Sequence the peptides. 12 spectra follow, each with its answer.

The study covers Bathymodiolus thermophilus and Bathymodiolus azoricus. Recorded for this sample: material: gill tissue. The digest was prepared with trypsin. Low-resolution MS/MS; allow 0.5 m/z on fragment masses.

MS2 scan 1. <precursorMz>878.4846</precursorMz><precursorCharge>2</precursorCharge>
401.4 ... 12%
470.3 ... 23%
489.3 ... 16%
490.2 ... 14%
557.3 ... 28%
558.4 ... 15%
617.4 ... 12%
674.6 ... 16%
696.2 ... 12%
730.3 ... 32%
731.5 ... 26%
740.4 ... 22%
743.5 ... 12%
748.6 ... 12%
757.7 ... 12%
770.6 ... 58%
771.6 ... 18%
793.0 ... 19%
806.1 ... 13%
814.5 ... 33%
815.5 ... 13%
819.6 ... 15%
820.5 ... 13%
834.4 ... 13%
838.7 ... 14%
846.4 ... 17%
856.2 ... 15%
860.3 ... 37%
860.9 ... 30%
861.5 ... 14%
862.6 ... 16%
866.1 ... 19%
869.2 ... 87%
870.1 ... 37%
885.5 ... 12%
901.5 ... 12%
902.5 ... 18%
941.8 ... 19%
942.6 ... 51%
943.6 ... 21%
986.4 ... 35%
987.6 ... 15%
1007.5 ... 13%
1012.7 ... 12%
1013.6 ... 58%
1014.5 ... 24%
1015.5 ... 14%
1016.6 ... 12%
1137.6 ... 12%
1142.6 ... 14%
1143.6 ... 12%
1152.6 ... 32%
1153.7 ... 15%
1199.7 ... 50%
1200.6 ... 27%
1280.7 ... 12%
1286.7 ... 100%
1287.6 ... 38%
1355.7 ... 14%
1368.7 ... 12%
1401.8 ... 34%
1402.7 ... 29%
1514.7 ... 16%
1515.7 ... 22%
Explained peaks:
y3 +LLR: 401.4
y7: 770.6
y8 +D: 885.5
y9 +G: 942.6
y10 +A: 1013.6
y11 +E: 1142.6
y12 +G: 1199.7
y13 +S: 1286.7
y14 +D: 1401.8
y15 +L: 1514.7
b4: 470.3
b7 +SGE: 743.5
b8 +A: 814.5
b10 +GD: 986.4
b14: 1355.7
b5 or y5: 557.3
p-H2O^2: 869.2
y7 13C: 771.6
b8 13C: 815.5
y9 13C: 943.6
y10 13C: 1014.5
y11 13C: 1143.6
y12 13C: 1200.6
y13 13C: 1287.6
y14 13C: 1402.7
First choice: KLLDSGEAGDNVGVLLR
P(correct): 99%
Modifications: none
Observed mass: 1754.955 Da

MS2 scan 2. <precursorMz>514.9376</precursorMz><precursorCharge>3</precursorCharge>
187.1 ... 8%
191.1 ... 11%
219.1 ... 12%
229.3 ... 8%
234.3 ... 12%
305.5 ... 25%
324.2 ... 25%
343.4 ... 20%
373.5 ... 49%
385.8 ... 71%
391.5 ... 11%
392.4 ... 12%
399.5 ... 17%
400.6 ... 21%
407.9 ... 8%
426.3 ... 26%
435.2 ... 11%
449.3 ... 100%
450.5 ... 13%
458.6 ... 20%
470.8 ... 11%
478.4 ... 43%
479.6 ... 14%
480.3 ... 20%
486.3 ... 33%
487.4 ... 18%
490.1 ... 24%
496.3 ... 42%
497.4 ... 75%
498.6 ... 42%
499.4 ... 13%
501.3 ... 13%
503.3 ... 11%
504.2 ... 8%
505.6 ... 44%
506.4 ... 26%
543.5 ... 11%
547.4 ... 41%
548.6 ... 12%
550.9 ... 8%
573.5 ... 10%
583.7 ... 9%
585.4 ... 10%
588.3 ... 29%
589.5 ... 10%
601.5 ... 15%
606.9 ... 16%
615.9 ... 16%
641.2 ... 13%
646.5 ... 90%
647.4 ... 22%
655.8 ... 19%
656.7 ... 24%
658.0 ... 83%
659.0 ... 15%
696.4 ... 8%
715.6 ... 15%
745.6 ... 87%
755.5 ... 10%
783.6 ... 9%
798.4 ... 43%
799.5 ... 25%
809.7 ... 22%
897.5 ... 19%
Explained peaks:
y2 +SK: 234.3
y5 +DVV: 547.4
y6 +V: 646.5
y7 +V: 745.6
y7^2: 373.5
y9^2 +PI: 478.4
b4^2: 229.3
b5 +M: 588.3
b6^2 +P: 343.4
b7 +I: 798.4
b8 +V: 897.5
b8^2: 449.3
b9^2 +V: 498.6
y5 13C: 548.6
b5 13C: 589.5
y6 13C: 647.4
b7 13C: 799.5
First choice: DHGFMPIVVDVVSK
P(correct): 99%
Modifications: none
Observed mass: 1541.791 Da

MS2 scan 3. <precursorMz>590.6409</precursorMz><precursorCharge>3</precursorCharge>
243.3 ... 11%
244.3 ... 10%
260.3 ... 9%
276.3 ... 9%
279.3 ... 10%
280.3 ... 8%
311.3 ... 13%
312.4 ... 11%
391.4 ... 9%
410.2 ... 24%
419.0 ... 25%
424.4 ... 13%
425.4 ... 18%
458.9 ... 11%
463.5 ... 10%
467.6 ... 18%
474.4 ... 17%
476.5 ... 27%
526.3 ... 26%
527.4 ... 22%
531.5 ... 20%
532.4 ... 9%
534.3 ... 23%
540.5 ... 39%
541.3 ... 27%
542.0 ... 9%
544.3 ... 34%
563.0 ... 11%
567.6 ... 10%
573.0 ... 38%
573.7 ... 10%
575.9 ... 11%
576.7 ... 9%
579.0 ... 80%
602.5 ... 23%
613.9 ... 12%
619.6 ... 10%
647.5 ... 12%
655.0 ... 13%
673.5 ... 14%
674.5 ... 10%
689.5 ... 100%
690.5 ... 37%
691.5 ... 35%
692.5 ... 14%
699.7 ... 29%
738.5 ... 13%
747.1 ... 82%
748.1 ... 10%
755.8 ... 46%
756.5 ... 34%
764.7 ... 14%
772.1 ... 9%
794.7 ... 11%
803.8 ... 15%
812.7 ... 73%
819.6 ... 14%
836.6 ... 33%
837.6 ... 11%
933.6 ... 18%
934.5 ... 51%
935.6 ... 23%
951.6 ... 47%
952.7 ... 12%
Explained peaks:
y2 +LK: 260.3
y4 +TI: 474.4
y5 +Q: 602.5
y6 +S: 689.5
y7 +F: 836.6
y7^2: 419.0
y8 +D: 951.6
y8^2: 476.5
y9^2 +Q: 540.5
y10^2 +F: 613.9
y13^2 +STL: 764.7
b5: 544.3
b8 +FQD: 934.5
b13^2: 755.8
b14^2 +L: 812.7
b13-H2O^2: 747.1
b2 or y2-NH3: 243.3
y6 13C: 690.5
y7 13C: 837.6
b8 13C: 935.6
y8 13C: 952.7
First choice: NQSTLFQDFSQTILK
P(correct): 99%
Modifications: none
Observed mass: 1768.901 Da

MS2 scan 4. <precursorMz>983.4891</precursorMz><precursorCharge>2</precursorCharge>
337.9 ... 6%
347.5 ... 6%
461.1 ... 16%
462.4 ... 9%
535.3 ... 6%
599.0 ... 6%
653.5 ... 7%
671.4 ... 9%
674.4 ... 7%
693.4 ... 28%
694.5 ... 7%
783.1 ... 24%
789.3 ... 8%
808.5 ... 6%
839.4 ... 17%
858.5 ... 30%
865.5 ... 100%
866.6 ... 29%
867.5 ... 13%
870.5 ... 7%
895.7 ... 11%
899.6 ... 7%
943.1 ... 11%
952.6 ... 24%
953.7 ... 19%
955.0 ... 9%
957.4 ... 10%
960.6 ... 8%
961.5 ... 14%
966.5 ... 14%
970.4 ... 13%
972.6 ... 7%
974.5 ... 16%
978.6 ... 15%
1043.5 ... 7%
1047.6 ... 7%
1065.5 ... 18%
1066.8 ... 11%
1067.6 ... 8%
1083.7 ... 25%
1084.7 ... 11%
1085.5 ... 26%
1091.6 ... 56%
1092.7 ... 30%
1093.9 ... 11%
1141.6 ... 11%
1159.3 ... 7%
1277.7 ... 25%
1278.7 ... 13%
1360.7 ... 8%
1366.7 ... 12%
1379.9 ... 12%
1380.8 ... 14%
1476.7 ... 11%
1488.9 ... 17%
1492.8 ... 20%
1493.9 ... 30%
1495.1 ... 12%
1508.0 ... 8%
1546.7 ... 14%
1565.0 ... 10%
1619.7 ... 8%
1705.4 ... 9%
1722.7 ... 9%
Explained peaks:
y3 +TAR: 347.5
y7: 693.4
y8 +D: 808.5
y9 +G: 865.5
y10 +I: 978.6
y11 +I: 1091.6
y12 +W: 1277.7
y14 +NT: 1492.8
b16: 1619.7
y10-NH3: 961.5
b7-H2O: 671.4
b8-NH3: 858.5
b10-H2O: 1083.7
b11-NH3: 1141.6
a9 or y10-H2O: 960.6
p-H2O^2: 974.5
y7 13C: 694.5
y9 13C: 866.6
y11 13C: 1092.7
y12 13C: 1278.7
First choice: STTLANTWIIGDMTGGTAR
P(correct): 99%
Modifications: none
Observed mass: 1964.964 Da

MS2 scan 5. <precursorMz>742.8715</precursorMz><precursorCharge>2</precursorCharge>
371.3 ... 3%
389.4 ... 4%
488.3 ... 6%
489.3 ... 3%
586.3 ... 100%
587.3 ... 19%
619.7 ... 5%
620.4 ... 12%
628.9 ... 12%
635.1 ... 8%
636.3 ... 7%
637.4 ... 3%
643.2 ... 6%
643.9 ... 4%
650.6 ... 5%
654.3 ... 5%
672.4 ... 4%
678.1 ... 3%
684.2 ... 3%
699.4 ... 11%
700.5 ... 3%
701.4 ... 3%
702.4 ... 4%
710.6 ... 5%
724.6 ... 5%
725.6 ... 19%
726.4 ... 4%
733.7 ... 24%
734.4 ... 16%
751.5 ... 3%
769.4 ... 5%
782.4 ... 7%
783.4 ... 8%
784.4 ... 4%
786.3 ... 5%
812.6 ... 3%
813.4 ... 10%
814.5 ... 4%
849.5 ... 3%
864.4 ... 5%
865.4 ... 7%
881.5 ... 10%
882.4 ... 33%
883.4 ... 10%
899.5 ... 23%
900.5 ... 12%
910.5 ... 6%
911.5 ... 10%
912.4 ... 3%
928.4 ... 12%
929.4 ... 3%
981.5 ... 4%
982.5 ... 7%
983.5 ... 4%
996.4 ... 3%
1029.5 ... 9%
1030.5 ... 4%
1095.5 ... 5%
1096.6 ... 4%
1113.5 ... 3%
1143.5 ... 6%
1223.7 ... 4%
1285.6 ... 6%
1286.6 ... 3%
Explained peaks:
y5: 586.3
y6 +L: 699.4
y7 +N: 813.4
y8 +D: 928.4
y9 +T: 1029.5
y10 +N: 1143.5
y11^2 +L: 628.9
b6: 672.4
b7 +N: 786.3
b8 +L: 899.5
b9 +P: 996.4
y8-H2O: 910.5
y8-NH3: 911.5
b6-H2O: 654.3
b7-NH3: 769.4
b8-H2O: 881.5
b8-NH3: 882.4
p-H2O^2: 733.7
y5 13C: 587.3
y6 13C: 700.5
y7 13C: 814.5
b8-NH3 13C: 883.4
b8 13C: 900.5
y8-NH3 13C: 912.4
y8 13C: 929.4
y9 13C: 1030.5
First choice: IDLNTDNLPENAR
P(correct): 99%
Modifications: none
Observed mass: 1483.728 Da

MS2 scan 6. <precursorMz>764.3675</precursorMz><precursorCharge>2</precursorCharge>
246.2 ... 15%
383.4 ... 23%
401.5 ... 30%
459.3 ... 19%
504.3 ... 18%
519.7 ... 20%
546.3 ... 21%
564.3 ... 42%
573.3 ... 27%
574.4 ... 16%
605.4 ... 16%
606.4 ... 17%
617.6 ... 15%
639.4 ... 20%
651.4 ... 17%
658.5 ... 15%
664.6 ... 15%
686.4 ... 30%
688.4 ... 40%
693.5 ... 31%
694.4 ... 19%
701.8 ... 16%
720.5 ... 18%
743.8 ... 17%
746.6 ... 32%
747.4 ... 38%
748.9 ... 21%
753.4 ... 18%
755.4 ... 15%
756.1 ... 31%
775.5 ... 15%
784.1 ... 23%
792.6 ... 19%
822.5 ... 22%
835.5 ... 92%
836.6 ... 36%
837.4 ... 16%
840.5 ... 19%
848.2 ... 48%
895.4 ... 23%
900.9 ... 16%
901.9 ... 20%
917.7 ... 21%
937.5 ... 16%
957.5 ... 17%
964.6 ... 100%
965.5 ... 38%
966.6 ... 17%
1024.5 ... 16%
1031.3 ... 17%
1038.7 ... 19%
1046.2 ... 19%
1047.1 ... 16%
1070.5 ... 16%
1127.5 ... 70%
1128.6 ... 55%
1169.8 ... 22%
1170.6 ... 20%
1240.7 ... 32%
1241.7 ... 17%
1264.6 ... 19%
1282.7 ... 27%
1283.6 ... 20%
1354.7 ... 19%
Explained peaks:
y2 +AR: 246.2
y5 +DVL: 573.3
y6 +D: 688.4
y7 +F: 835.5
y8 +E: 964.6
y9 +Y: 1127.5
y10 +L: 1240.7
b5: 564.3
b6 +E: 693.5
b7 +F: 840.5
b9 +DD: 1070.5
b11 +VL: 1282.7
b5-H2O: 546.3
b7-H2O: 822.5
b8-H2O: 937.5
b11-H2O: 1264.6
p-H2O^2: 755.4
y7 13C: 836.6
y8 13C: 965.5
y9 13C: 1128.6
y10 13C: 1241.7
b11 13C: 1283.6
First choice: SAELYEFDDVLAR
P(correct): 99%
Modifications: none
Observed mass: 1526.720 Da

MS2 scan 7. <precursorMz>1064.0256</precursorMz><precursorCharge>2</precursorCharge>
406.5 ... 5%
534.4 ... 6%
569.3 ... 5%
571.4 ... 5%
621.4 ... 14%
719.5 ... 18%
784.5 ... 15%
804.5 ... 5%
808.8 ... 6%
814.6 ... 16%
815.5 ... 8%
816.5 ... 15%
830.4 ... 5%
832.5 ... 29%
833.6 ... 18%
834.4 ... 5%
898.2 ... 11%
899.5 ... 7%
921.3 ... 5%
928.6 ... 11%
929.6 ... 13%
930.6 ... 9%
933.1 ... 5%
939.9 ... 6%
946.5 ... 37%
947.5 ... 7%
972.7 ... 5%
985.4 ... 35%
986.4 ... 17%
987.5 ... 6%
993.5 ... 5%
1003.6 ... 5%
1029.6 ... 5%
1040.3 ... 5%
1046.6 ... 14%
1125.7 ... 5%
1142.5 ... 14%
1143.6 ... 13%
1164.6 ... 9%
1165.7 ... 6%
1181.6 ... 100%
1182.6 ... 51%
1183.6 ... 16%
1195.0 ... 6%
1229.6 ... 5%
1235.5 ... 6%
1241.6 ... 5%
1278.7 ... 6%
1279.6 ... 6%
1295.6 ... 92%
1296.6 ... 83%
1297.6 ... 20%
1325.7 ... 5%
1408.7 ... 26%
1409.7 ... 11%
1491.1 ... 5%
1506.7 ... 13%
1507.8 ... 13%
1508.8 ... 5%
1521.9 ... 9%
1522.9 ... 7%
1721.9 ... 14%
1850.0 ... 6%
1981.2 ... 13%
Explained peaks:
y3 +QMK: 406.5
y4 +Q: 534.4
y5 +S: 621.4
y6 +Y: 784.5
y7 +N: 898.2
y8 +S: 985.4
y10 +PV: 1181.6
y11 +N: 1295.6
y12 +I: 1408.7
y13 +L: 1521.9
b6: 719.5
b7 +I: 832.5
b8 +N: 946.5
b10 +PV: 1142.5
b11 +S: 1229.6
b13 +NY: 1506.7
b15 +SQ: 1721.9
b16 +Q: 1850.0
b17 +M: 1981.2
y10-NH3: 1164.6
y11-NH3: 1278.7
b7-H2O: 814.6
b8-H2O: 928.6
b8-NH3: 929.6
b10-NH3: 1125.7
b12-H2O: 1325.7
a7: 804.5
b7-H2O 13C: 815.5
b7 13C: 833.6
b8-NH3 13C: 930.6
b8 13C: 947.5
y8 13C: 986.4
b10 13C: 1143.6
y10-NH3 13C: 1165.7
y10 13C: 1182.6
y11-NH3 13C: 1279.6
y11 13C: 1296.6
y12 13C: 1409.7
b13 13C: 1507.8
y13 13C: 1522.9
First choice: VFETELINPVSNYSQQMK
P(correct): 99%
Modifications: none
Observed mass: 2126.037 Da

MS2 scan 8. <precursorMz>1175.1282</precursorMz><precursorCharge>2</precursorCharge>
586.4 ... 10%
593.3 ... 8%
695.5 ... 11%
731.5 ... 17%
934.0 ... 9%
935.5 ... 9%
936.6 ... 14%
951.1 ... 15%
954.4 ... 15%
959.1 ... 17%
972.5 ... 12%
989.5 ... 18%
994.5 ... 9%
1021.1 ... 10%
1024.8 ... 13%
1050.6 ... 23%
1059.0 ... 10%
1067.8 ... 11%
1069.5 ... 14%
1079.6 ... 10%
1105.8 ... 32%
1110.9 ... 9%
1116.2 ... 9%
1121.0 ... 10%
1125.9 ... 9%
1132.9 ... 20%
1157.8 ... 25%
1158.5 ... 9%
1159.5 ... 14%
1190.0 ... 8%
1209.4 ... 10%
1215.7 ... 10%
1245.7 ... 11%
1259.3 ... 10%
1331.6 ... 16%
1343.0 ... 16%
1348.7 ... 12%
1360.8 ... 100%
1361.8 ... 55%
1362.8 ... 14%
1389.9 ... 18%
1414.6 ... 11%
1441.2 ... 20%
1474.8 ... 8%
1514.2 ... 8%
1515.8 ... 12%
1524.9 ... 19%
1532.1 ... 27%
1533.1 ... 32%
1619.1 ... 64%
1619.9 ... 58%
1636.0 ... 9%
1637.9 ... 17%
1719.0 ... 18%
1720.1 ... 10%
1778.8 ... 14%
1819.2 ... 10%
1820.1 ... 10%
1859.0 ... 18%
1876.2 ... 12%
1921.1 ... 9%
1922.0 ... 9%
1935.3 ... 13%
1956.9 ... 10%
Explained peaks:
y5: 593.3
y8 +QIT: 935.5
y10 +GL: 1105.8
y13 +PGT: 1360.8
y14 +N: 1474.8
y15 +G: 1532.1
y16 +S: 1619.1
y18 +TV: 1819.2
y19 +G: 1876.2
b8: 731.5
b11 +SGN: 989.5
b16: 1414.6
b21: 1956.9
y13-H2O: 1343.0
y19-NH3: 1859.0
b11-NH3: 972.5
b17-H2O: 1524.9
b18-H2O: 1637.9
y13 13C: 1361.8
y16 13C: 1619.9
y18 13C: 1820.1
First choice: TMALGGTVSGNPGTGLQITSIVFK
P(correct): 90%
Modifications: none
Observed mass: 2348.242 Da

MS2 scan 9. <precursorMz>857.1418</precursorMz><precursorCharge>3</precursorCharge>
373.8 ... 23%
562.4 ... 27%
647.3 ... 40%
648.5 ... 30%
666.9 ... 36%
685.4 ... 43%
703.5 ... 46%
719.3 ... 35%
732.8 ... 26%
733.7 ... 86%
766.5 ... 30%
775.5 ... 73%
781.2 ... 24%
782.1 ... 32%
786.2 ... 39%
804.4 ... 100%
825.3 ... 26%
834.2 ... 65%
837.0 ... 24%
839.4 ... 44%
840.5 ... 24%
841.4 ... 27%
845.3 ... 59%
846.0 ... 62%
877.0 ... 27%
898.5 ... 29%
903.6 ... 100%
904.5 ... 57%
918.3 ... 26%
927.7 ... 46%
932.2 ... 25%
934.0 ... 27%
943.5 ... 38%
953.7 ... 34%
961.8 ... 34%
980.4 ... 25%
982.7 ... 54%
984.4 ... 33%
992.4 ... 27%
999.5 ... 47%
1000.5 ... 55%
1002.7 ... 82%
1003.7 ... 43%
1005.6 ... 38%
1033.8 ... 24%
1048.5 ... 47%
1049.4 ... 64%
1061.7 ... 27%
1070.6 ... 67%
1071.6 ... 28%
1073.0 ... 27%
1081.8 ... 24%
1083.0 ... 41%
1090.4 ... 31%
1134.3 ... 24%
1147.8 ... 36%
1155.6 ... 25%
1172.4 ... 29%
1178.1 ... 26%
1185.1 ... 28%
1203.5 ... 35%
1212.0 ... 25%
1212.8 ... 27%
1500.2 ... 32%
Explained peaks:
y6: 703.5
y7 +T: 804.4
y8 +V: 903.6
y9 +V: 1002.7
y15^2: 786.2
y18^2 +DAQ: 943.5
y20^2 +VI: 1049.4
b6: 685.4
b9 +DAQ: 999.5
b10 +A: 1070.6
b16^2: 834.2
b22^2: 1155.6
b15-H2O^2: 775.5
b16-H2O^2: 825.3
b18^2 or y18-H2O^2: 934.0
y8 13C: 904.5
y9 13C: 1003.7
b10 13C: 1071.6
First choice: QQSEVIDAQAPSLSIVVTQTTLLK
P(correct): 90%
Modifications: none
Observed mass: 2568.404 Da

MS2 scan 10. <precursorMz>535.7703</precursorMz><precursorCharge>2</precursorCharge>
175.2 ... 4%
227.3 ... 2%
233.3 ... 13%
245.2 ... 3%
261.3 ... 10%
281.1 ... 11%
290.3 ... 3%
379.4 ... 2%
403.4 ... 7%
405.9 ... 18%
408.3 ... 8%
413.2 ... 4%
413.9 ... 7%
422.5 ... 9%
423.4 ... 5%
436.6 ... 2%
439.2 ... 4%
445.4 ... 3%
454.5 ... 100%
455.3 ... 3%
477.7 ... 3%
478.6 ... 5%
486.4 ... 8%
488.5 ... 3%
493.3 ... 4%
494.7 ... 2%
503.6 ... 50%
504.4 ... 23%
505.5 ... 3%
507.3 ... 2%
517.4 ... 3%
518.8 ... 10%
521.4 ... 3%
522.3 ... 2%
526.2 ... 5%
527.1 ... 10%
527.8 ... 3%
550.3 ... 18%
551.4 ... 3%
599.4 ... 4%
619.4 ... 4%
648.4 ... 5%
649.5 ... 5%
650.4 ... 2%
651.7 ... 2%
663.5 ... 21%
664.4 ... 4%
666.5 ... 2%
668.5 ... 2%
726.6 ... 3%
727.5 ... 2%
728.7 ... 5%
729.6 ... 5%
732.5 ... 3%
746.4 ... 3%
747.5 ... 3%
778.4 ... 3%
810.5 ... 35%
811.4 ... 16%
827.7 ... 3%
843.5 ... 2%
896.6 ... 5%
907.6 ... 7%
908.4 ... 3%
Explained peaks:
y1 +R: 175.2
y2 +D: 290.3
y3 +I: 403.4
y4 +M(+15.99): 550.3
y5 +L: 663.5
y6 +F: 810.5
y6^2: 405.9
y7 +P: 907.6
y7^2: 454.5
b2 +YP: 261.3
b3 +F: 408.3
b4 +L: 521.4
b5 +M(+15.99): 668.5
b7 +ID: 896.6
a2: 233.3
p-H2O^2: 527.1
y4 13C: 551.4
y5 13C: 664.4
y6 13C: 811.4
y7 13C: 908.4
First choice: YPFLM(+15.99)IDR
P(correct): 99%
Modifications: oxidation on M5
Observed mass: 1069.526 Da

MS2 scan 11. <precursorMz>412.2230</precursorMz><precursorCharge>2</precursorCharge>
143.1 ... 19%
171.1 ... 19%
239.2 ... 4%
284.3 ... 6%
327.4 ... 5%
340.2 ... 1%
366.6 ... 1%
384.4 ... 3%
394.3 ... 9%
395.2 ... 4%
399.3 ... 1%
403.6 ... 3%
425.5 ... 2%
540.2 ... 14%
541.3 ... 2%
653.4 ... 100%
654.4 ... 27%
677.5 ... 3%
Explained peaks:
y4: 540.2
y5 +L: 653.4
y5^2: 327.4
b2 +GI: 171.1
b3 +L: 284.3
b4 +D: 399.3
b6 +FM: 677.5
a2: 143.1
p-H2O^2: 403.6
y4 13C: 541.3
y5 13C: 654.4
First choice: GILDFMK
P(correct): 98%
Modifications: none
Observed mass: 822.431 Da

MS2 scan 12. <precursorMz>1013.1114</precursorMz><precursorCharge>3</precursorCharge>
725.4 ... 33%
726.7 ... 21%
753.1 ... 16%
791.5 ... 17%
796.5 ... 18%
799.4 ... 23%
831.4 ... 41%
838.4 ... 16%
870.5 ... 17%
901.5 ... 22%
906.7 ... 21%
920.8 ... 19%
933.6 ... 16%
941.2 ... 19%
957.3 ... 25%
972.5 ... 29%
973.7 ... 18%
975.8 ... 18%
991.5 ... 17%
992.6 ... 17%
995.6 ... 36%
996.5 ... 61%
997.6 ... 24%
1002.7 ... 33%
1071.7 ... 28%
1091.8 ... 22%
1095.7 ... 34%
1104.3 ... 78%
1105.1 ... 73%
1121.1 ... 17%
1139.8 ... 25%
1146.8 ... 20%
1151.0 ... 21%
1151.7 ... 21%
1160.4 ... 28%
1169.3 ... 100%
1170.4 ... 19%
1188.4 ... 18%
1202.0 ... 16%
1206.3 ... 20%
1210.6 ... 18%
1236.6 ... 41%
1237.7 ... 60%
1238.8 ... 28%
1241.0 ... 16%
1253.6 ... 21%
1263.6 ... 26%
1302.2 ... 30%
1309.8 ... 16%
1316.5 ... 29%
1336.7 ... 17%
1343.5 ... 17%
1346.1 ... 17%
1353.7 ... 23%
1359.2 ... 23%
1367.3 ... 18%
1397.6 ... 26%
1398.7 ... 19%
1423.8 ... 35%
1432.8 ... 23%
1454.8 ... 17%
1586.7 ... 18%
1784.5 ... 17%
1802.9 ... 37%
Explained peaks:
y9: 1139.8
y10 +P: 1236.6
y18^2: 1104.3
b9: 831.4
b13: 1353.7
b14 +T: 1454.8
b17^2 +MTD: 901.5
b24^2: 1316.5
y23-H2O^2: 1309.8
b18-H2O^2: 941.2
First choice: SNEASGGVEPDYFTMTDPNQVDYLTMR
P(correct): 90%
Modifications: none
Observed mass: 3036.312 Da